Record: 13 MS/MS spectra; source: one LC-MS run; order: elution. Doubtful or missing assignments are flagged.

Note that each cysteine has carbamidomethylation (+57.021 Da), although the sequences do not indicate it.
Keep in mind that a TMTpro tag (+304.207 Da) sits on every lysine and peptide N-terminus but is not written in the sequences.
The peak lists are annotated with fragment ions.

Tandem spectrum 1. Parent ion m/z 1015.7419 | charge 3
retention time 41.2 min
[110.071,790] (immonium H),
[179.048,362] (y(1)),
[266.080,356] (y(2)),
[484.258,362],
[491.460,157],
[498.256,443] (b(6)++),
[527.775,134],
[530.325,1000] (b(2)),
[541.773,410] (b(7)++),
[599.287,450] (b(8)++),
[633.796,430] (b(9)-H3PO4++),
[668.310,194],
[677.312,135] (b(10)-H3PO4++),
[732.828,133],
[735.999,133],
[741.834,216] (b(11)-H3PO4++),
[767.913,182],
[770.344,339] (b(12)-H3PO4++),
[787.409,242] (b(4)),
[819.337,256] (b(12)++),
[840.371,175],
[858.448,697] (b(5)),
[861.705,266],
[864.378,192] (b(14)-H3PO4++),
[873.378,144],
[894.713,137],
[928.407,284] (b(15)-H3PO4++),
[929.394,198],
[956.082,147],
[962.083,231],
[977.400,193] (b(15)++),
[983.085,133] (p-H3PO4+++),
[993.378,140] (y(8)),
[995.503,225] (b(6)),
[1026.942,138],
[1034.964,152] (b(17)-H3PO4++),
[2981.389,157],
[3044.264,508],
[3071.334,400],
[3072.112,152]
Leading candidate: PQPCAHSDS[+79.9663]SEGMGQVNHTM[+15.9949]EVSC
Assignment confidence: 85%
Alternative assignments: PQPCAHSDSS[+79.9663]EGMGQVNHTM[+15.9949]EVSC 10%
PTMs: phosphorylation on S9 and oxidation on M20
Intensity explained: 65%
Organism: Mus musculus
Residues whose order the peaks leave open: P1-Q2, P3-C4, S9-G12, M13-Q15, N17-V22

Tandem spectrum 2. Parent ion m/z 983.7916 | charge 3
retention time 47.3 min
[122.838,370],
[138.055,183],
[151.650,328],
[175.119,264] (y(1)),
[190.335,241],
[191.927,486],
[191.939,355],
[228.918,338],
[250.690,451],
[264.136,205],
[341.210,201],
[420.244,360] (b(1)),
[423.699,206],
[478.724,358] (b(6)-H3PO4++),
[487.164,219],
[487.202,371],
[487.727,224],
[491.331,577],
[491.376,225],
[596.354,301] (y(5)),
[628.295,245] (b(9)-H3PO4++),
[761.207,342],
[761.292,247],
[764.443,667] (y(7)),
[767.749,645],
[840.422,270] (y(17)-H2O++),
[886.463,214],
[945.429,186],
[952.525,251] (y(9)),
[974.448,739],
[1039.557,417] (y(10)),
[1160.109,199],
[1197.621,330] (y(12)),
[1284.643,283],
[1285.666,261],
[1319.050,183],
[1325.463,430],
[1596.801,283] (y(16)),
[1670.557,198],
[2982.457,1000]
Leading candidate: N[+0.9840]HDS[+79.9663]SQPTTPSQSSASSTPAPNLPR
Assignment confidence: 90%
Alternative assignments: n/a
PTMs: deamidation on N1 and phosphorylation on S4
Intensity explained: 27%
Organism: Mus musculus
Residues whose order the peaks leave open: H2-T9, P10-S13, S14-A15, S17-T18, P19-A20, P21-P24

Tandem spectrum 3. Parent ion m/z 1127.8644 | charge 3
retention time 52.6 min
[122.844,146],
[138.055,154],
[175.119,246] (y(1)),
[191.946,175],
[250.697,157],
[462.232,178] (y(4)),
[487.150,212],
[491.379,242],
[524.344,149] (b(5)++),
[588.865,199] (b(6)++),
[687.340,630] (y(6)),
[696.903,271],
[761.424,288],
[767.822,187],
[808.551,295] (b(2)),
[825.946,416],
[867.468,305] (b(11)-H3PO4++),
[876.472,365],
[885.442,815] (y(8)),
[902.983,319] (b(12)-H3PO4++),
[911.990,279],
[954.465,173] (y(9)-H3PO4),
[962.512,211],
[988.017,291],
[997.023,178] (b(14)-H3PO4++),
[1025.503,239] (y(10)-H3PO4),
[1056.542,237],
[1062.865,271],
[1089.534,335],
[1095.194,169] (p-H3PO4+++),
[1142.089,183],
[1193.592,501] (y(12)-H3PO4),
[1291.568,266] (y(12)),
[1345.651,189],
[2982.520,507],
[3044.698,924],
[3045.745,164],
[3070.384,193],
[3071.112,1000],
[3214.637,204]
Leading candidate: AKPAAQ[+0.9840]S[+79.9663]EEETATSPAAS[+79.9663]PTPQSAER
Assignment confidence: 90%
Alternative assignments: n/a
PTMs: deamidation on Q6, phosphorylation on S7 and phosphorylation on S18
Intensity explained: 38%
Organism: Mus musculus
Residues whose order the peaks leave open: A1-K2, P3-A5, S7-S14, P15-S18, P19-T20, P21-Q22, S23-E25

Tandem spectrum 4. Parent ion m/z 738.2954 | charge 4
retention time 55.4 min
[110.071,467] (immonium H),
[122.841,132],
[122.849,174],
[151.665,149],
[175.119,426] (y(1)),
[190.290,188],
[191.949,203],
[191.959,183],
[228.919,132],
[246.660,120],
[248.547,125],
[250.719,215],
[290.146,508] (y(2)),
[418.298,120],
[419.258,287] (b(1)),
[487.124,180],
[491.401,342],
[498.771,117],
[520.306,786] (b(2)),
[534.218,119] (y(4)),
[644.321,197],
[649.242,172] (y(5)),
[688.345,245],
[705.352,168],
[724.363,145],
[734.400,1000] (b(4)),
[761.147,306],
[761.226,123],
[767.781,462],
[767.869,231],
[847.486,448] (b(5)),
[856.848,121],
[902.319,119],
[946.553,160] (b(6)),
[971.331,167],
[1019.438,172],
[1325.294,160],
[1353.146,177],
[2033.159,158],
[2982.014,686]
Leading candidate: NTVDLVNTHHLHS[+79.9663]S[+79.9663]S[+79.9663]DDEDDR
Assignment confidence: 50%
Alternative assignments: NTVDLVNT[+79.9663]HHLHS[+79.9663]SS[+79.9663]DDEDDR 15%; NTVDLVNT[+79.9663]HHLHS[+79.9663]S[+79.9663]SDDEDDR 10%; NTVDLVNT[+79.9663]HHLHSS[+79.9663]S[+79.9663]DDEDDR 10%
Organism: Mus musculus

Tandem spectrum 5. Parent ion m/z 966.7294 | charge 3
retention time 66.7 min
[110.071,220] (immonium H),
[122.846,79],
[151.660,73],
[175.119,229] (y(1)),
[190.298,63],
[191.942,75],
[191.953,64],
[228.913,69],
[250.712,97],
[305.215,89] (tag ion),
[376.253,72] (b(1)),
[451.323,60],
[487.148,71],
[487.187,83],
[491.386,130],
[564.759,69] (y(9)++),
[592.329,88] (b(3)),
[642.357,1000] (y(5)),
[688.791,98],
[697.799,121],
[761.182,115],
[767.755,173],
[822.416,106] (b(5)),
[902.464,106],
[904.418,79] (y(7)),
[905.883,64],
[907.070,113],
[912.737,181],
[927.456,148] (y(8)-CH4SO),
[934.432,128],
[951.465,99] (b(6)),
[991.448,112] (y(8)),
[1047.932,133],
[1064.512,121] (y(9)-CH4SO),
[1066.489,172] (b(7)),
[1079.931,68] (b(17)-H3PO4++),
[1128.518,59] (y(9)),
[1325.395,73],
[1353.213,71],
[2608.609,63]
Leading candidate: ASETEEN[+0.9840]GS[+79.9663]DSFMHSM[+15.9949]DPQLER
Assignment confidence: 90%
Alternative assignments: n/a
PTMs: deamidation on N7, phosphorylation on S9 and oxidation on M16
Intensity explained: 54%
Organism: Mus musculus
Residues whose order the peaks leave open: S2-E3, T4-E5, G8-M13, M16-D17, P18-E21

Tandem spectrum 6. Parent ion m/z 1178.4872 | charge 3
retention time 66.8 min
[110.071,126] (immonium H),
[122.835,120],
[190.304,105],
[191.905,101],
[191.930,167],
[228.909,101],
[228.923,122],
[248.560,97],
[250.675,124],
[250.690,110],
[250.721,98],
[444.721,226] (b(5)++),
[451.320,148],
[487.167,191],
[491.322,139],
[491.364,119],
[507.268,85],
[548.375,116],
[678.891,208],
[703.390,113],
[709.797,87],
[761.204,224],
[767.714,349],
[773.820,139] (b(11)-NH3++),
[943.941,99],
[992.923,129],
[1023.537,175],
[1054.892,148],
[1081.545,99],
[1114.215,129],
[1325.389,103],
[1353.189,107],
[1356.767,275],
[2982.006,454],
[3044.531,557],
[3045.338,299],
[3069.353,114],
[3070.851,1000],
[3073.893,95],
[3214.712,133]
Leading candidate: HANM[+15.9949]NMNEDGESTPSS[+79.9663]PSEEHTATDNIAF
Assignment confidence: 20%
Alternative assignments: HANM[+15.9949]NMNEDGEST[+79.9663]PSSPSEEHTATDNIAF 10%; HANM[+15.9949]NMNEDGES[+79.9663]TPSSPSEEHTATDNIAF 5%; HANM[+15.9949]NMNEDGESTPSSPS[+79.9663]EEHTATDNIAF 5%

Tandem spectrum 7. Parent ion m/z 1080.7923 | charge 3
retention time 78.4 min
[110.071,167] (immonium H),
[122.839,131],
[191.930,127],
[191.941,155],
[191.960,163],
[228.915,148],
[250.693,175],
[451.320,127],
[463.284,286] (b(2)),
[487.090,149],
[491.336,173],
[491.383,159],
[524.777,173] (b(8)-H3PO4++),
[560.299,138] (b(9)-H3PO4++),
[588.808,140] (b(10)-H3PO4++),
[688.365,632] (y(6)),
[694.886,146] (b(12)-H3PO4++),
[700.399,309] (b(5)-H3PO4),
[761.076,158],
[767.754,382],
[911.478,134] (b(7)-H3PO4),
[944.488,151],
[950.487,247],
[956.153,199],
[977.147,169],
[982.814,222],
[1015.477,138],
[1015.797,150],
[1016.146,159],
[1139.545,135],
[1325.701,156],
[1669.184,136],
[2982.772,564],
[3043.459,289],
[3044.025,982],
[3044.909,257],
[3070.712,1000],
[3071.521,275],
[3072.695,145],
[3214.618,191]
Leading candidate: SAPAS[+79.9663]PNHAGVLSAHS[+79.9663]S[+79.9663]GAQT[+79.9663]PESLSR
Assignment confidence: 25%
Alternative assignments: SAPAS[+79.9663]PNHAGVLS[+79.9663]AHS[+79.9663]SGAQT[+79.9663]PESLSR 20%; SAPAS[+79.9663]PNHAGVLS[+79.9663]AHSS[+79.9663]GAQT[+79.9663]PESLSR 20%; SAPAS[+79.9663]PNHAGVLS[+79.9663]AHS[+79.9663]S[+79.9663]GAQTPESLSR 5%

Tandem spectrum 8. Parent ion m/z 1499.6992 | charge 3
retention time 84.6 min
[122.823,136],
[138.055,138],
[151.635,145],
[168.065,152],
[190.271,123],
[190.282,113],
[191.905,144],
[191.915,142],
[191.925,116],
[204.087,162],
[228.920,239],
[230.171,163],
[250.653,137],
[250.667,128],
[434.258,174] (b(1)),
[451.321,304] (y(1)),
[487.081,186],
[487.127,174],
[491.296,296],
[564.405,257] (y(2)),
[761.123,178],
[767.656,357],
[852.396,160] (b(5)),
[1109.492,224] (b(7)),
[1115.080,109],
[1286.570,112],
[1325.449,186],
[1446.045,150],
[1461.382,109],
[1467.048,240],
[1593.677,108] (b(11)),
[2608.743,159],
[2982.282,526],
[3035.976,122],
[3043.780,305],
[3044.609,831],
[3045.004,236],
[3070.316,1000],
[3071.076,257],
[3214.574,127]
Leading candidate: ESESDQEPEEEIGM[+15.9949]TSEKNDETESTETS[+79.9663]VLK as its M+1 isotope
Assignment confidence: 20%
Alternative assignments: ESESDQEPEEEIGM[+15.9949]TSEKNDETESTET[+79.9663]SVLK as its M+1 isotope 10%; ESESDQEPEEEIGM[+15.9949]TSEKNDETES[+79.9663]TETSVLK as its M+1 isotope 10%; ESESDQEPEEEIGM[+15.9949]TSEKNDETEST[+79.9663]ETSVLK as its M+1 isotope 5%

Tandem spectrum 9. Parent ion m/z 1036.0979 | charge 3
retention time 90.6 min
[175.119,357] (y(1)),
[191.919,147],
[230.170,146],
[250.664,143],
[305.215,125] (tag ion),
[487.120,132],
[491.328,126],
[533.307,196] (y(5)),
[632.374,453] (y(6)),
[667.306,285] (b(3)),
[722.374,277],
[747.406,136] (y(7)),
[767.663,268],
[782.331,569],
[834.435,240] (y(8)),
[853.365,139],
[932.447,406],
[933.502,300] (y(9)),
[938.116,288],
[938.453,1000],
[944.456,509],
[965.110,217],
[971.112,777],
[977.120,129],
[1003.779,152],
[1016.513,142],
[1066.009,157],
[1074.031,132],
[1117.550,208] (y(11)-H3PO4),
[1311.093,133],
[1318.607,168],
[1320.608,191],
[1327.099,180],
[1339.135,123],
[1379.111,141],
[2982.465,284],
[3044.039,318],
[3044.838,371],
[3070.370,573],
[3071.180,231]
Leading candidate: SCDNAS[+79.9663]AKSS[+79.9663]DS[+79.9663]DVSDVSAISR
Assignment confidence: 35%
Alternative assignments: SCDNAS[+79.9663]AKS[+79.9663]SDS[+79.9663]DVSDVSAISR 35%; SCDNASAKS[+79.9663]S[+79.9663]DS[+79.9663]DVSDVSAISR 5%

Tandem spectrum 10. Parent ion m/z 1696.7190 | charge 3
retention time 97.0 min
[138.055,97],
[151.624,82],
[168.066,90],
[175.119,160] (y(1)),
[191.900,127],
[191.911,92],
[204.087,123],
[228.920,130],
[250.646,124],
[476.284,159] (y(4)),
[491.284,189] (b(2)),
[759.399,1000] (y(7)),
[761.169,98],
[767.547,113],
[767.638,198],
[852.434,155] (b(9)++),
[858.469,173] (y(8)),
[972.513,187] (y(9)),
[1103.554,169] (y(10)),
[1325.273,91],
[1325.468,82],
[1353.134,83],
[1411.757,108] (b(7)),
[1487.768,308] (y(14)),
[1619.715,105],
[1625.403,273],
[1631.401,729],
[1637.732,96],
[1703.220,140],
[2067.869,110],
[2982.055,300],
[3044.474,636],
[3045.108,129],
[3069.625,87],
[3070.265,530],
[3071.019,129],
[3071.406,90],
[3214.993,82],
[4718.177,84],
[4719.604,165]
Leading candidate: GEKEETEYEYSGS[+79.9663]EEEDDS[+79.9663]HGEEGEPSSIMNVPGESTLR as its M+1 isotope
Assignment confidence: 25%
Alternative assignments: GEKEETEYEYS[+79.9663]GSEEEDDS[+79.9663]HGEEGEPSSIMNVPGESTLR as its M+1 isotope 20%; GEKEETEYEYS[+79.9663]GS[+79.9663]EEEDDSHGEEGEPSSIMNVPGESTLR as its M+1 isotope 15%; GEKEETEYEY[+79.9663]SGSEEEDDS[+79.9663]HGEEGEPSSIMNVPGESTLR as its M+1 isotope 5%

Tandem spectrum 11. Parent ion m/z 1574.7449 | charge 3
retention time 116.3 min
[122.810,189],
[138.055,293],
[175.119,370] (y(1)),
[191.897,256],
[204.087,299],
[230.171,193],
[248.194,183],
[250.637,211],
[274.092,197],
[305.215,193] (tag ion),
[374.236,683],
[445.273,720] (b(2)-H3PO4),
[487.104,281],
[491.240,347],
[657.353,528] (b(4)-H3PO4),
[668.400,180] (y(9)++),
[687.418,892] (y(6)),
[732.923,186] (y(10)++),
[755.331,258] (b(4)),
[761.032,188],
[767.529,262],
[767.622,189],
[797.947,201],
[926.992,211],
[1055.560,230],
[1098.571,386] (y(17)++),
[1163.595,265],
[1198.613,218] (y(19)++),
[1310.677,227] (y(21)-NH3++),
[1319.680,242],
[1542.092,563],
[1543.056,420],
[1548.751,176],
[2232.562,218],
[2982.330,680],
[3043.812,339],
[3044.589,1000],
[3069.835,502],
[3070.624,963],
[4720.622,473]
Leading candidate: S[+79.9663]APDGGDEETQEQLQDQIAESGSIEEEEKTDNATLLR as its M+1 isotope
Assignment confidence: 40%
Alternative assignments: S[+79.9663]APDGGDEETQEQLQDQ[+0.9840]IAESGSIEEEEKTDNATLLR 15%

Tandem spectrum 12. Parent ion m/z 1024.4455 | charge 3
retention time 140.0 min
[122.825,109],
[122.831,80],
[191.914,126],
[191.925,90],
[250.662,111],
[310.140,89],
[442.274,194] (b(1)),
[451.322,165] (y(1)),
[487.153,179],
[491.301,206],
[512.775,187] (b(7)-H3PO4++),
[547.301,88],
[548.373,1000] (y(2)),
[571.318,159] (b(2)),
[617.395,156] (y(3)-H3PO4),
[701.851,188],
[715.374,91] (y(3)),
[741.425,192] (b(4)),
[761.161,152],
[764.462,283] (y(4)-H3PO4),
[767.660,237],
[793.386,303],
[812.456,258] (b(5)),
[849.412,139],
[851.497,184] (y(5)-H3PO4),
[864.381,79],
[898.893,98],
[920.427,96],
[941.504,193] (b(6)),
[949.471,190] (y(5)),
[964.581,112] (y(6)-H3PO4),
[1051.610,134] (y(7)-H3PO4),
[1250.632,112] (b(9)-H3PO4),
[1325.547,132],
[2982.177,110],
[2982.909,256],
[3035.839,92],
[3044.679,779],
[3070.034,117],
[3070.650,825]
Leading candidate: HEGLAET[+79.9663]PET[+79.9663]S[+79.9663]PESLSFS[+79.9663]PK
Assignment confidence: 95%
Alternative assignments: n/a
PTMs: phosphorylation on T7, phosphorylation on T10, phosphorylation on S11 and phosphorylation on S18
Intensity explained: 44%
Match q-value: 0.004
Organism: Mus musculus
Residues whose order the peaks leave open: G3-L4, T7-L15, S16-F17

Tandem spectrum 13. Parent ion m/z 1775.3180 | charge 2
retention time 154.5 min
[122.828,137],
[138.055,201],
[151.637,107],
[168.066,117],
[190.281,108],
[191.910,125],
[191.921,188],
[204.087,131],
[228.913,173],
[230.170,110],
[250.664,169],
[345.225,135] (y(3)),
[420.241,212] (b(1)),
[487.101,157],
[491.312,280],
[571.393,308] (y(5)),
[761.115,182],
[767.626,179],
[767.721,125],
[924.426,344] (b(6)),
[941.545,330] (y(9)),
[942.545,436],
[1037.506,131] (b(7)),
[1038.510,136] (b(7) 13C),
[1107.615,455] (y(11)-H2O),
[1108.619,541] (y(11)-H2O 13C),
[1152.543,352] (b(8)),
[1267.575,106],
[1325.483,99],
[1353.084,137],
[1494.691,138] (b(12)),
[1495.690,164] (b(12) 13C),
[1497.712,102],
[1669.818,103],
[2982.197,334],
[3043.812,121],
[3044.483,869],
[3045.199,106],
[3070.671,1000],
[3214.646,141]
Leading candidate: DTSSNDIN[+0.9840]GGVEPT[+79.9663]PS[+79.9663]TVSTPSPSADLLGLR
Assignment confidence: 80%
Alternative assignments: n/a

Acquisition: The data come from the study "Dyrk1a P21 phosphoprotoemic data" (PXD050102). Species of origin: Mus musculus. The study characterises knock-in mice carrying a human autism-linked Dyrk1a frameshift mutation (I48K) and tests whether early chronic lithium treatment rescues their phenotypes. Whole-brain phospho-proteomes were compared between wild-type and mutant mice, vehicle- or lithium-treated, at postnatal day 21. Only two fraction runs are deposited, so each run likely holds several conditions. Experimental condition: material: whole brain; time: postnatal day 21; extract: phosphopeptide immunoaffinity enrichment. Protein cleavage by trypsin. Setup: Orbitrap Fusion, HCD.